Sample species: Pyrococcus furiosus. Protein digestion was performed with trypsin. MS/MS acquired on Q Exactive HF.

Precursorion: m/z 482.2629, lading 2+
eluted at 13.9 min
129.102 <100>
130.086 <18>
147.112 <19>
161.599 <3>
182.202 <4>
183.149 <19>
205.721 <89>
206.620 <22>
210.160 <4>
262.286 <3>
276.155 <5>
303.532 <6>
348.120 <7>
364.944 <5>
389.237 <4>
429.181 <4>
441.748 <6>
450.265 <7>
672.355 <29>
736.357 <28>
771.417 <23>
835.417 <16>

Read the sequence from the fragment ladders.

From precursor m/z 482.2629 and charge 2+, the neutral mass comes to 962.511 Da.

y ions: C-terminus first, starting mass water plus a proton (19.018):
y1 147.112: +128.094 = K
y2 276.155: +129.043 = E
y3 389.237: +113.082 = L/I
y? 736.357: +347.120 = a stretch that the mass alone does not identify
y? 835.417: +99.060 = V
Remainder from the last y ion to MH+: 128.10 = K

Result: KV<gap 347.120>LEK, incomplete where a mass is shown. L = Leu or Ile.

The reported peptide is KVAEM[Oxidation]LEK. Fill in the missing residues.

The gap of 347.120 is AEM[Oxidation], calculated 347.115.
Its calculated mass is 962.511 Da, and the precursor gives 962.511.

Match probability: 99%
Peak labels: {"y1": 147.11, "y2": 276.16, "y3": 389.24, "y6": 736.36, "y7": 835.42, "y1-H2O": 129.10, "y1-NH3": 130.09, "y6-CH4SO": 672.36, "y7-CH4SO": 771.42, "b2-H2O": 210.16, "precursor-CH4SO++": 450.27, "int AEM[Oxidation]": 348.12}